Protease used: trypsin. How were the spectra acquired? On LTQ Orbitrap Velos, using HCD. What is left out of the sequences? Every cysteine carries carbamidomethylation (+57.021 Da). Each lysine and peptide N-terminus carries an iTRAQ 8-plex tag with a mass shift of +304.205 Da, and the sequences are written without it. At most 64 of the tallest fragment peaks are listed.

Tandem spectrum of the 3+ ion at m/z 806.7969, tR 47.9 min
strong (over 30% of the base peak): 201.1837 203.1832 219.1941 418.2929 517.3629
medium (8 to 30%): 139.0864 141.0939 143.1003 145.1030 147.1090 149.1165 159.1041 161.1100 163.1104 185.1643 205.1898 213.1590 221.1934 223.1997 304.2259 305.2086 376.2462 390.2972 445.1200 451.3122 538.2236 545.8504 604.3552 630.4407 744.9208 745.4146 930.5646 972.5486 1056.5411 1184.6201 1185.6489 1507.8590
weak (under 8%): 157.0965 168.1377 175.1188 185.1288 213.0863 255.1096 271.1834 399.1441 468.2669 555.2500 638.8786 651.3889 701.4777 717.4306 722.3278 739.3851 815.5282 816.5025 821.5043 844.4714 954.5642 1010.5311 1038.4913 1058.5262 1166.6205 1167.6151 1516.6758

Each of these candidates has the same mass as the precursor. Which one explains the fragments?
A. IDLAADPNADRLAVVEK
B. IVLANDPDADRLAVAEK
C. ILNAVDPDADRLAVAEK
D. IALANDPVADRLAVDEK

The answer is B. For the b and y ions, the match counts are 4 for A, 12 for B, 9 for C and 2 for D.

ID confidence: 99%
Peak assignments: 305.21: whole tag; 390.30: a1; 399.14: int. DPDA; 418.29: b1; 451.31: y1; 517.36: b2; 545.85: y7^2+; 555.25: int. PDADR; 630.44: b3; 638.88: y9^2+; 651.39: y3; 701.48: b4; 744.92: y11^2+; 745.41: y11^2+ iso1; 815.53: b5; 821.50: y5; 930.56: b6